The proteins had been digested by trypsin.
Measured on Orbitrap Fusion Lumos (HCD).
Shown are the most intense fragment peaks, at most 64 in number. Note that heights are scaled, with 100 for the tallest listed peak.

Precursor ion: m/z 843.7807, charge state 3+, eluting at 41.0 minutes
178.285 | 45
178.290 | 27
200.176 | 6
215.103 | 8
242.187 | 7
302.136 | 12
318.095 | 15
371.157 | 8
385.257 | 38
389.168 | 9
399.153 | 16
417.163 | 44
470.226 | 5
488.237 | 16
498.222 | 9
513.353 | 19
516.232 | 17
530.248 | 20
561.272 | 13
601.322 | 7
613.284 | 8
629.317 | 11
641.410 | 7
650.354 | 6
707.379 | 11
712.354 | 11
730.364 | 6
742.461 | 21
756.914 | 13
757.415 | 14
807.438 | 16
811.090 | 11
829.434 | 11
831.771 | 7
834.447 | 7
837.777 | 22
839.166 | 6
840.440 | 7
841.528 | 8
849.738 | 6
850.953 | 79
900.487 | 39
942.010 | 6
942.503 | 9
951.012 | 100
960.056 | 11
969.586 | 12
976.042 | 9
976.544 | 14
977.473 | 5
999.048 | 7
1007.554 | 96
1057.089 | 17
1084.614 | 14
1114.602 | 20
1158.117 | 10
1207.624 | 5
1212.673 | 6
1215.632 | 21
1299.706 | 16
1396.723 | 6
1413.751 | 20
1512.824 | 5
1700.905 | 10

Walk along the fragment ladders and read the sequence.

A neutral mass of 2528.320 Da follows from the precursor at m/z 843.7807 with charge 3+.

y ladder as read from the C-terminus, with water plus a proton (19.018) as the base:
y(n) 385.257: +366.239 = an open gap
y(n) 513.353: +128.096 = K
y(n) 641.410: +128.057 = Q
y(n) 742.461: +101.051 = T
y(n) 841.528: +99.067 = V
y(n) 969.586: +128.058 = Q
y(n) 1084.614: +115.028 = D
y(n) 1212.673: +128.059 = Q
y(n) 1299.706: +87.033 = S
y(n) 1413.751: +114.045 = N
y(n) 1512.824: +99.073 = V
y(n) 1700.905: +188.081 = a gap, perhaps G + M, or S + T
From the final y ion to the whole peptide (MH+): 828.42 = an open gap

Start at 1.007 (a proton) and follow the b series from the N-terminus:
b2 215.103: +214.096 = a gap, perhaps D + V
b3 302.136: +87.033 = S
b4 417.163: +115.027 = D
b5 516.232: +99.069 = V
b6 629.317: +113.085 = L/I
b7 730.364: +101.047 = T
b8 829.434: +99.070 = V

Putting the steps together: <gap 214.096>SDVLTV<gap 188.081>VNSQDQVTQK<gap 366.239>. This is not a full sequence. L stands for leucine or isoleucine, which have the same mass.

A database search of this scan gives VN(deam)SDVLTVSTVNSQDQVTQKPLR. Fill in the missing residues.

214.096 = VN(deam) (calculated 214.095)
188.081 = ST (calculated 188.080)
366.239 = PLR (calculated 366.238)
The peptide's calculated mass is 2528.308 Da.

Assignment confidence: 99%
Fragment annotation: b2 = 215.103; b3 = 302.136; internal N(deam)SD = 318.095; y3 = 385.257; a4 = 389.168; b4-H2O = 399.153; b4 = 417.163; a5 = 488.237; b5-H2O = 498.222; y4 = 513.353; b5 = 516.232; a6 = 601.322; b6 = 629.317; y5 = 641.410; y11++ = 650.354; y12++ = 707.379; b7-H2O = 712.354; b7 = 730.364; y6 = 742.461; y13++ = 756.914; y13++ isotope = 757.415; y14++ = 807.438; b8 = 829.434; parent-H2O+++ = 837.777; y7 = 841.528; y15++ = 850.953; y16++ = 900.487; y17-H2O++ = 942.010; y17-NH3++ = 942.503; y17++ = 951.012; y8 = 969.586; y18-NH3++ = 999.048; y18++ = 1007.554; y19++ = 1057.089; y9 = 1084.614; y20++ = 1114.602; y21++ = 1158.117; y10 = 1212.673; y22++ = 1215.632; y11 = 1299.706; y12-NH3 = 1396.723; y12 = 1413.751; y13 = 1512.824; y15 = 1700.905